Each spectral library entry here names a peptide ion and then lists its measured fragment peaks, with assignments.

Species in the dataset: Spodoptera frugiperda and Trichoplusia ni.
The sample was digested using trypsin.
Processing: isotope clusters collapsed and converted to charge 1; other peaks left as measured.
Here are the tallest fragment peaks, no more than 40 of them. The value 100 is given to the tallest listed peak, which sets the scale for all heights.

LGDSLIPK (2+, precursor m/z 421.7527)
110.072 | 22; 120.081 | 43; 129.102 | 34 [y1-H2O]; 130.086 | 18 [y1-NH3];
136.076 | 9; 143.118 | 37 [a2]; 147.113 | 32 [y1]; 157.134 | 9;
171.113 | 19 [b2]; 171.149 | 18; 173.129 | 8; 175.119 | 33;
185.165 | 74; 199.144 | 12; 201.123 | 12; 213.160 | 20;
215.139 | 12; 226.155 | 16 [y2-H2O]; 244.166 | 100 [y2]; 260.088 | 10 [int. GDS];
298.140 | 11; 327.166 | 9; 345.177 | 11 [a4]; 355.161 | 22 [b4-H2O];
373.172 | 24 [b4]; 389.250 | 12; 432.257 | 10; 472.288 | 9;
486.257 | 8 [b5]; 516.315 | 12; 518.294 | 15; 531.326 | 10;
630.381 | 8; 631.375 | 57; 644.409 | 19; 672.399 | 11 [y6];
717.413 | 9; 729.415 | 14 [y7]; 730.435 | 23; 744.425 | 12
Probability correct: 0.99

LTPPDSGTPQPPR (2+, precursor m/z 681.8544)
110.072 | 6; 129.102 | 72; 130.086 | 5; 136.076 | 12;
141.102 | 3; 147.113 | 14; 169.134 | 6; 175.119 | 4 [y1];
186.124 | 7; 187.144 | 4 [a2]; 197.128 | 8 [b2-H2O]; 213.087 | 6 [int. PD];
233.128 | 5; 258.145 | 12; 262.140 | 11; 283.140 | 12;
296.197 | 9; 305.182 | 6; 310.140 | 4 [int. PPD]; 310.176 | 9;
352.198 | 4 [y3-NH3]; 369.224 | 8 [y3]; 393.216 | 5; 425.203 | 13;
495.267 | 5; 520.240 | 9; 536.277 | 5; 537.280 | 11;
594.337 | 16 [y5]; 651.316 | 4; 752.404 | 5 [y7]; 764.403 | 4;
839.436 | 12 [y8]; 954.463 | 10 [y9]; 964.455 | 3; 1033.505 | 8 [y10-H2O];
1051.516 | 38 [y10]; 1060.594 | 15; 1130.558 | 7 [y11-H2O]; 1148.569 | 100 [y11]
Probability correct: 0.99